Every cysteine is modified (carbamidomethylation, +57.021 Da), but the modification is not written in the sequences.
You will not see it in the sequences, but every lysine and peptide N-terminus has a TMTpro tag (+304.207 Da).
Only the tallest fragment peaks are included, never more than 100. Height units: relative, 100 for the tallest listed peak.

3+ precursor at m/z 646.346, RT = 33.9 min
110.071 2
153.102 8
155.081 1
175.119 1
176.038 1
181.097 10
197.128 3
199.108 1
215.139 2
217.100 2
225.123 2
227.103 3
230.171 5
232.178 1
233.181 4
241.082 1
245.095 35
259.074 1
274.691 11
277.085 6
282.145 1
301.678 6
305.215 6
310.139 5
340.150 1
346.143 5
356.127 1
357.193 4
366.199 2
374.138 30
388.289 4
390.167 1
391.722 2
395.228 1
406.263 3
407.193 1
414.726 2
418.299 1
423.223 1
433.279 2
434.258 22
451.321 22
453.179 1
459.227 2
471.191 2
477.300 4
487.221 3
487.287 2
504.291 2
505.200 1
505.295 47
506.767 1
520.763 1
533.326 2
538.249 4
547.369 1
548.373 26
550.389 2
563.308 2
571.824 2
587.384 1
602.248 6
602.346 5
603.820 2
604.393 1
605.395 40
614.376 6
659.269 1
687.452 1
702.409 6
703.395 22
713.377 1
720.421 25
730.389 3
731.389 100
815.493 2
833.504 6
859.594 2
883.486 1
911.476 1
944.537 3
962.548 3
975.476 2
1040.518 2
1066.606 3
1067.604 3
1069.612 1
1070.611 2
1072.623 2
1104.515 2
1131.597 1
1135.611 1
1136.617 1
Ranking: {"EAPEPM(ox)ELDGPK": 0.99}
Mods: oxidation on M6 | Molecular formula: C72[13C]14H139N15[15N]4O28S | Monoisotopic mass: 1936.0109 Da | Bonds covered: 10 of 11 | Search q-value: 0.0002 | Protein match: Signal transducer and activator of transcription 1-alpha/beta (STAT1, P42224) | Residues: 686-697 | Taxon: Homo sapiens | Measured neutral mass: 1936.016 Da | Stretches of unproven order: P5-M6
Interpreted peaks: 731.39 b4, 505.30 b2, 605.40 y3, 245.10 int(PM(ox)), 374.14 int(EPM(ox)), 548.37 y2, 720.42 y4, 703.40 y4-NH3, 451.32 y1, 434.26 b1, 274.69 y2++, 305.22 whole tag, 277.09 int(M(ox)E), 602.25 int(PM(ox)ELD), 702.41 y4-H2O, 833.50 y5, 602.35 b3, 477.30 a2, 962.55 y6, 406.26 a1, 944.54 y6-H2O, 227.10 int(PE), 487.22 int(PM(ox)EL), 815.49 y5-H2O, 217.10 int(PM(ox)-CO), 975.48 b6, 471.19 int(PEPM(ox)), 571.82 y8-CH4SO++, 603.82 y8++, 487.29 b2-H2O, 1104.52 b7, 1040.52 b7-CH4SO, 911.48 b6-CH4SO, 259.07 int(M(ox)E-H2O), 587.38 y3-H2O, 713.38 b4-H2O, 505.20 int(M(ox)ELD), 390.17 int(M(ox)EL), 356.13 int(EPM(ox)-H2O), 155.08 int(GP), 199.11 int(PE-CO), 659.27 int(PM(ox)ELDG)

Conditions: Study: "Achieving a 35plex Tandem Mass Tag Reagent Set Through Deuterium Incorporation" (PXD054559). The material is from Homo sapiens. The study extends TMTpro isobaric tagging to a 35-plex set by adding deuterium-containing reporter variants, normalising non-deuterated and deuterated channels as separate sub-plexes joined by a bridge channel. The approach was applied to compare protein expression between human cell lines and to a cysteine chemoproteomics experiment for compounds binding Pin1 cysteine-113. The sample was digested using trypsin. Frag. method: HCD.